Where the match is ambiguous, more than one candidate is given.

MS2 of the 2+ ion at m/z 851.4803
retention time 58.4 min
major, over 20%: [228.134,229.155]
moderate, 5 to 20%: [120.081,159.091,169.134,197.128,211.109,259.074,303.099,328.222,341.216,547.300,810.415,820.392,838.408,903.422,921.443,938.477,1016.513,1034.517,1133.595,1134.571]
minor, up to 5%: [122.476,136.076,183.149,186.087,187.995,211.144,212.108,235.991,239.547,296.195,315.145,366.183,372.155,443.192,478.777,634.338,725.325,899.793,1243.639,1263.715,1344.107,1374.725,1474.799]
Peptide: VQIPVVGGHSGETIVPL
How sure: more likely than not
Peak labels:
229.155 → y2
328.222 → y3
1474.799 → y15
228.134 → b2
341.216 → b3
1374.725 → b14
211.144 → y2-H2O
211.109 → b2-NH3
478.777 → b10-H2O(2+)
1243.639 → b13-H2O
169.134 → PV-CO internal
197.128 → PV internal
296.195 → PVV internal
547.300 → PVVGGH internal

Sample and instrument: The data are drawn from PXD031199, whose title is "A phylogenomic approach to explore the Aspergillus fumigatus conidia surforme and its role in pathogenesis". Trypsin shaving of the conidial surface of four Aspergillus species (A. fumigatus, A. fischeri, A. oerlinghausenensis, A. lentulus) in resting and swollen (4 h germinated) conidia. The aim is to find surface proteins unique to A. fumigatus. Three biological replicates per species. Recorded for this sample: material: conidial surface peptides (trypsin shaving); medium: potato dextrose agar. Digestion enzyme: trypsin. Instrument = Q Exactive HF.